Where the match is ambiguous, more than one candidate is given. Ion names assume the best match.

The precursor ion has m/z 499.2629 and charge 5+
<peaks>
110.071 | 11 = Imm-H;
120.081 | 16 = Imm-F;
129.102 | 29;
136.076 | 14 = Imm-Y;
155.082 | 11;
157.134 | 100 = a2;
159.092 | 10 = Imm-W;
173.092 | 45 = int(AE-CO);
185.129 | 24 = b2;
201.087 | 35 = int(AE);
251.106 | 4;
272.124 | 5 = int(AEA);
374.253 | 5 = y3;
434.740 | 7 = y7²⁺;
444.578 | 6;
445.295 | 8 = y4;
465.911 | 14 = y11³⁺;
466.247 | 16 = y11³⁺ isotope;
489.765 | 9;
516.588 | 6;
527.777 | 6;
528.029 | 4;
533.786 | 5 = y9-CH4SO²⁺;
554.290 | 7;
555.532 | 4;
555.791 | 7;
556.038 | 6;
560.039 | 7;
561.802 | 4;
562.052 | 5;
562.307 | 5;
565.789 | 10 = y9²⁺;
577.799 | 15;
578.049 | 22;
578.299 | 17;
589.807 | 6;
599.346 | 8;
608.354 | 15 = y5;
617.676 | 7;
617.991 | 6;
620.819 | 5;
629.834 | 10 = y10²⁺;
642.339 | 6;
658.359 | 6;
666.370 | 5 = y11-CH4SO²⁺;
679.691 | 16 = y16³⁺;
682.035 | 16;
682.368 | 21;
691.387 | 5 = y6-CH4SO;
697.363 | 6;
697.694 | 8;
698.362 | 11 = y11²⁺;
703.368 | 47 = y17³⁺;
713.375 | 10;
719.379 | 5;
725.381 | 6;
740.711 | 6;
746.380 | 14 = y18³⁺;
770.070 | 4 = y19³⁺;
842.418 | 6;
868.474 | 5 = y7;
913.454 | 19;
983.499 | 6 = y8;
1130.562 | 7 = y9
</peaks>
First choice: AIAEAWARLDHKFDLM[Oxidation]YAKRA [almost certain]
Modifications: oxidation on M16
Elemental formula: C113H174N32O30S
Share of listed intensity explained: 59%
Measured neutral mass: 2491.278 Da

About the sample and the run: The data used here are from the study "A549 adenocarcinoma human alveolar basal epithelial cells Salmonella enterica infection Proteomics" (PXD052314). Species listed for the study: Escherichia coli and Homo sapiens. A549 cells infected with Salmonella enterica; MAPP proteasome-peptide isolation, proteasome pull-down and whole-cell extract; trypsin digestion for shotgun; label-free LC-MS/MS on Orbitrap Exploris 480. Experimental condition: strain: A549; material: cells. Protease digestion: not performed. These are HCD spectra acquired on Orbitrap Exploris 480.